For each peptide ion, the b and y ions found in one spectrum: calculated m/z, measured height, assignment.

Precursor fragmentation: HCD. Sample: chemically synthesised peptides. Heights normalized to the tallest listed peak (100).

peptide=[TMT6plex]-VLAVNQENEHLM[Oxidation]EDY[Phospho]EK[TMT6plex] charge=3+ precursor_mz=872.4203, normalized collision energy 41
```text
(329.239, 55) "b1"
(376.276, 45) "y1"
(442.323, 53) "b2"
(505.318, 18) "y2"
(513.360, 100) "b3"
(612.428, 67) "b4"
(682.362, 10) "b10++"
(726.471, 34) "b5"
(738.904, 3) "b11++"
(748.348, 21) "y3"
(854.530, 17) "b6"
(863.375, 11) "y4"
(983.572, 16) "b7"
(992.418, 3) "y5"
(1097.615, 13) "b8"
(1226.658, 20) "b9"
```

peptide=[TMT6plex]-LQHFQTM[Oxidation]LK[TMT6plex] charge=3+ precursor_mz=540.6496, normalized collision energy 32
```text
(304.690, 69) "b3++"
(318.701, 3) "y3++"
(343.254, 8) "b1"
(369.225, 7) "y4++"
(376.276, 55) "y1"
(378.224, 40) "b4++"
(433.254, 4) "y5++"
(442.253, 75) "b5++"
(471.313, 58) "b2"
(489.360, 50) "y2"
(492.777, 16) "b6++"
(506.789, 4) "y6++"
(566.295, 11) "b7++"
(575.318, 2) "y7++"
(608.372, 100) "b3"
(622.837, 3) "b8++"
(636.395, 22) "y3"
(737.443, 43) "y4"
(755.440, 33) "b4"
(865.501, 14) "y5"
(883.499, 9) "b5"
(984.546, 2) "b6"
(1012.570, 3) "y6"
```

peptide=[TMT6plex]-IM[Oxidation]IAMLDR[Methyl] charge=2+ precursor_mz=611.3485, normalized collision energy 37
```text
(189.135, 100) "y1"
(304.162, 3) "y2"
(343.254, 33) "b1"
(417.246, 2) "y3"
(490.290, 7) "b2"
(548.286, 3) "y4"
(603.374, 4) "b3"
(619.323, 10) "y5"
(674.411, 9) "b4"
(732.407, 9) "y6"
(805.451, 8) "b5"
(879.443, 3) "y7"
(918.535, 2) "b6"
(1033.562, 7) "b7"
```

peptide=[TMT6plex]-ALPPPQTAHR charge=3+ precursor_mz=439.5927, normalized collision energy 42
```text
(175.119, 20) "y1"
(301.207, 26) "b1"
(312.178, 1) "y2"
(355.191, 1) "y6++"
(383.215, 4) "y3"
(414.291, 100) "b2"
(484.263, 6) "y4"
(511.344, 2) "b3"
(612.321, 4) "y5"
(709.374, 13) "y6"
(806.427, 3) "y7"
```

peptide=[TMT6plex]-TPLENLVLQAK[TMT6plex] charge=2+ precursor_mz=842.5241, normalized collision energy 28
```text
(331.218, 100) "b1"
(376.276, 24) "y1"
(447.313, 24) "y2"
(541.355, 7) "b3"
(575.371, 24) "y3"
(670.397, 14) "b4"
(677.419, 16) "y10++"
(688.456, 29) "y4"
(784.440, 9) "b5"
(787.524, 16) "y5"
(897.524, 11) "b6"
(900.608, 6) "y6"
(996.593, 14) "b7"
(1014.651, 10) "y7"
(1109.677, 8) "b8"
(1143.693, 5) "y8"
(1237.735, 7) "b9"
(1256.778, 1) "y9"
(1308.772, 5) "b10"
(1353.830, 36) "y10"
```

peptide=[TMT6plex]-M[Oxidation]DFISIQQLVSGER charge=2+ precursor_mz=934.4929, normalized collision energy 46
```text
(175.119, 100) "y1"
(304.162, 7) "y2"
(361.183, 24) "y3"
(448.215, 28) "y4"
(492.233, 16) "b2"
(639.301, 12) "b3"
(746.394, 2) "y13++"
(752.385, 7) "b4"
(788.426, 10) "y7"
(839.417, 11) "b5"
(916.485, 11) "y8"
(952.501, 3) "b6"
(1029.569, 14) "y9"
(1080.560, 1) "b7"
(1116.601, 17) "y10"
(1229.685, 6) "y11"
(1376.753, 16) "y12"
(1491.780, 6) "y13"
```

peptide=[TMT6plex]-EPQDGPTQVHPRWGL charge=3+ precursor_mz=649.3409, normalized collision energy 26
```text
(359.213, 20) "b1"
(383.211, 20) "y6++"
(584.324, 20) "b3"
(595.825, 13) "y10++"
(624.336, 60) "y11++"
(628.357, 100) "y5"
(659.833, 47) "b10++"
(699.351, 60) "b4"
(756.373, 27) "b5"
(765.415, 47) "y6"
(794.405, 13) "y14++"
(864.484, 13) "y7"
(1181.600, 7) "b9"
```

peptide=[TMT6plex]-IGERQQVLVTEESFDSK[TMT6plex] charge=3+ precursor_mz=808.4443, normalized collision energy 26
```text
(463.308, 100) "y2"
(577.348, 50) "b8++"
(578.335, 50) "y3"
(626.882, 67) "b9++"
(677.406, 33) "b10++"
(725.403, 33) "y4"
(741.927, 67) "b11++"
(806.449, 100) "b12++"
(812.435, 50) "y5"
(849.965, 50) "b13++"
(923.499, 17) "b14++"
(941.478, 17) "y6"
(981.013, 83) "b15++"
(1171.568, 17) "y8"
```

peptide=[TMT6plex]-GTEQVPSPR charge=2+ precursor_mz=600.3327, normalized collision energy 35
```text
(175.119, 42) "y1"
(272.172, 35) "y2"
(287.192, 21) "b1"
(359.204, 5) "y3"
(388.239, 16) "b2"
(456.257, 53) "y4"
(517.282, 48) "b3"
(555.325, 15) "y5"
(645.341, 89) "b4"
(683.383, 31) "y6"
(744.409, 100) "b5"
(812.426, 8) "y7"
(841.462, 3) "b6"
(913.474, 8) "y8"
(928.494, 29) "b7"
```

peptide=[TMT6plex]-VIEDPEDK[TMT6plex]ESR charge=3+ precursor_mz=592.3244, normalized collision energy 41
```text
(175.119, 19) "y1"
(262.151, 39) "y2"
(329.239, 36) "b1"
(374.729, 28) "y4++"
(391.194, 2) "y3"
(432.243, 10) "y5++"
(442.323, 16) "b2"
(496.764, 2) "y6++"
(545.291, 100) "y7++"
(571.365, 17) "b3"
(602.804, 1) "y8++"
(686.392, 66) "b4"
(692.890, 1) "b8++"
(723.867, 3) "y10++"
(748.451, 3) "y4"
(757.411, 2) "b9++"
(800.927, 2) "b10++"
(863.478, 1) "y5"
(912.488, 1) "b6"
(1027.515, 3) "b7"
(1089.574, 5) "y7"
```

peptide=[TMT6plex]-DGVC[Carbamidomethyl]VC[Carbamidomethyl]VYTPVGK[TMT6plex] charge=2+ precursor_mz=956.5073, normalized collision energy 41
```text
(345.197, 34) "b1"
(376.276, 21) "y1"
(402.219, 45) "b2"
(433.297, 59) "y2"
(501.287, 50) "b3"
(532.366, 9) "y3"
(629.418, 100) "y4"
(661.318, 78) "b4"
(730.466, 23) "y5"
(760.386, 39) "b5"
(920.417, 68) "b6"
(992.598, 2) "y7"
(1019.485, 29) "b7"
(1152.628, 5) "y8"
(1182.548, 18) "b8"
(1251.697, 1) "y9"
(1283.596, 7) "b9"
(1479.717, 1) "b11"
```

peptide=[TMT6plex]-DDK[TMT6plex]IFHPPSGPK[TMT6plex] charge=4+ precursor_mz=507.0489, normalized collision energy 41
```text
(237.168, 12) "y2++"
(265.679, 3) "y3++"
(345.197, 6) "b1"
(357.721, 39) "y5++"
(376.276, 19) "y1"
(405.569, 2) "b6+++"
(406.247, 58) "y6++"
(409.245, 31) "b3++"
(460.224, 20) "b2"
(465.787, 59) "b4++"
(473.328, 32) "y2"
(530.350, 46) "y3"
(539.321, 100) "b5++"
(607.850, 38) "b6++"
(617.382, 71) "y4"
(656.377, 3) "b7++"
(714.435, 58) "y5"
(811.488, 9) "y6"
(817.482, 8) "b3"
(930.566, 8) "b4"
(1077.635, 10) "b5"
```